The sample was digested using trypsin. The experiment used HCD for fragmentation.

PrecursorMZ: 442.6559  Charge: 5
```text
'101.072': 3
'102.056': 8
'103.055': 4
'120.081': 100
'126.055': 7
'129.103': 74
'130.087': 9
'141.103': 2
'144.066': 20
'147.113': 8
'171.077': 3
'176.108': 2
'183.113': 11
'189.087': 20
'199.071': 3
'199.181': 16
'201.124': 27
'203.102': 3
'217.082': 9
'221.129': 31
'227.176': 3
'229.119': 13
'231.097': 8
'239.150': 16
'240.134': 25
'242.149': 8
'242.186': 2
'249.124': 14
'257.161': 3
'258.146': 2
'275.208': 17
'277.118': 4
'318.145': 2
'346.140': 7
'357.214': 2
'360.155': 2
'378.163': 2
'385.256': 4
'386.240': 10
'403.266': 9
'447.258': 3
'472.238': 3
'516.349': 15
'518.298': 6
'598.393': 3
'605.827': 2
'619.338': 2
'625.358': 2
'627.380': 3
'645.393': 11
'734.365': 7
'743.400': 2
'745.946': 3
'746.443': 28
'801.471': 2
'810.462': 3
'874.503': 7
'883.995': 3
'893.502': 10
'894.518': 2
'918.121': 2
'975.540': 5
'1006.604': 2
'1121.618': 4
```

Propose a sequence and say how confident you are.
1) ILDTFEKLKDLFTELQKK, 99%

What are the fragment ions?
imm. Q 101.072, imm. E 102.056, imm. F 120.081, y1-H2O 129.103, y1-NH3 130.087, y1 147.113, DT-CO internal 189.087, DT-H2O internal 199.071, a2 199.181, LD-CO internal 201.124, TE-CO internal 203.102, DT internal 217.082, TF-CO internal 221.129, b2 227.176, LD internal 229.119, TE internal 231.097, EK-H2O internal 240.134, LQ internal 242.149, KL internal 242.186, TF internal 249.124, QK internal 257.161, EK internal 258.146, y2 275.208, FE internal 277.118, LKD internal 357.214, TFE-H2O internal 360.155, TFE internal 378.163, y3-H2O 385.256, y3-NH3 386.240, y3 403.266, y7^2 447.258, TELQ internal 472.238, y4 516.349, FEKL internal 518.298, y10^2 625.358, y5-H2O 627.380, y5 645.393, y12^2 745.946, y6 746.443, y13-H2O^2 801.471, y13^2 810.462, y14^2 883.995, y7 893.502, y8 1006.604, y9 1121.618

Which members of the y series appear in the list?
y1, y2, y3, y4, y5, y6, y7, y8, y9, y10, y12, y13 and y14.